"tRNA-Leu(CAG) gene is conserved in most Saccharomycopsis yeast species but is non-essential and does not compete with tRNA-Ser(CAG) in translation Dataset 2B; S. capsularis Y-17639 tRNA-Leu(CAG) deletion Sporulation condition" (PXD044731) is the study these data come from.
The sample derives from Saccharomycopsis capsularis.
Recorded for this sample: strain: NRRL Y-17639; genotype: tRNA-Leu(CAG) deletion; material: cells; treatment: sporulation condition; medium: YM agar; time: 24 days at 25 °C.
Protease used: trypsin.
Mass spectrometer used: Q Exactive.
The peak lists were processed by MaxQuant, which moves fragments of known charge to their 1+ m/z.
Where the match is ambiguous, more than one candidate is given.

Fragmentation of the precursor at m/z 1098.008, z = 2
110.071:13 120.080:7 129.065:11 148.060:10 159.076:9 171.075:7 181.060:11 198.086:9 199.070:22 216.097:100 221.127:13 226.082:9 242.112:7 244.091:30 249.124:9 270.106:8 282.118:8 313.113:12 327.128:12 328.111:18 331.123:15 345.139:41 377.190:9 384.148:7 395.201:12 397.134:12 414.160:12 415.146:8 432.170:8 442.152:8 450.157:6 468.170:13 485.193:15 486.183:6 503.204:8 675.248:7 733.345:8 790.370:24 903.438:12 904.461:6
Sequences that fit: {"TNESAGDGTTSATVLGHSIFTE": "90%"}
Modifications: none | Calculated mass: 2194.0026 Da | Matched intensity: 81% | From protein: Chaperone ATPase (DASC09_038760, A0AAV5QPB2) | Location: 102-123 | Measured neutral mass: 2194.001 Da | Order taken from the database: T1-N2, G6-D7, G8-L15, H17-T21
Peak annotations: imm. H 110.071 | imm. F 120.080 | internal AG 129.065 | y1 148.060 | internal SA 159.076 | b2-H2O 198.086 | b2-NH3 199.070 | b2 216.097 | internal FT-CO 221.127 | internal NE-H2O 226.082 | internal NE 244.091 | internal FT 249.124 | internal GHS 282.118 | internal NES-H2O 313.113 | b3-H2O 327.128 | b3-NH3 328.111 | internal NES 331.123 | b3 345.139 | internal LGHS 395.201 | b4-H2O 414.160 | b4-NH3 415.146 | b4 432.170 | b5-H2O 485.193 | b5-NH3 486.183 | b5 503.204 | b7 675.248 | y6 733.345 | y7 790.370